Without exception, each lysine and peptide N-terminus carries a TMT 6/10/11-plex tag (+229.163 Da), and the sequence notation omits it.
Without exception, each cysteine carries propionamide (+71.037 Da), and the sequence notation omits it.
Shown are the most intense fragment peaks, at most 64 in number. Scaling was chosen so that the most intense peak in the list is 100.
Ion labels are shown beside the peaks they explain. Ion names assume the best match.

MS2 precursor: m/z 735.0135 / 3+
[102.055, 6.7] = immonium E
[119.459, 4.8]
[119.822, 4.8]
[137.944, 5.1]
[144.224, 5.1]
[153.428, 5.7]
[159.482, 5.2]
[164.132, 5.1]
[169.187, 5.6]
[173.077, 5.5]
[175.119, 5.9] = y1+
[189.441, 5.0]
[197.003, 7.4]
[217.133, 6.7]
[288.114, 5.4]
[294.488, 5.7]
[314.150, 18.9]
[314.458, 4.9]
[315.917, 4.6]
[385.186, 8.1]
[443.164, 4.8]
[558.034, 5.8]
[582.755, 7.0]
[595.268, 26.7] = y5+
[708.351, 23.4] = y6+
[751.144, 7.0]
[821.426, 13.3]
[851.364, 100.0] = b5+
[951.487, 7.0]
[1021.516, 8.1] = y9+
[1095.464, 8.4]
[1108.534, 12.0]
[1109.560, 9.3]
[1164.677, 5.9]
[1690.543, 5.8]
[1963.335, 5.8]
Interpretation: M[Oxidation]EDTEPFSAELLSAMMR 0.90
Molecular formula: C90[13C]4H152N21[15N]O32S3; Theoretical neutral mass: 2202.0210 Da; Matched intensity: 45%; Cleavages seen: 5 of 16; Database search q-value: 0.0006; Protein match: Guanine nucleotide-binding protein G(o) subunit alpha (Gnao1, P18872); Protein's organism: Mus musculus; Neutral mass: 2202.019 Da

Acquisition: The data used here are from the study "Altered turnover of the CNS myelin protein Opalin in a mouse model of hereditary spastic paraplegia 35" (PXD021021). Sample organism: Mus musculus. Sample conditions: material: brain myelin; mixed conditions: wild type and FA2H knockout at 6, 13 and 17 months. The proteins underwent trypsin digestion. MS instrument: LTQ Orbitrap Velos. The software merged each recognised isotope cluster into one peak at charge 1.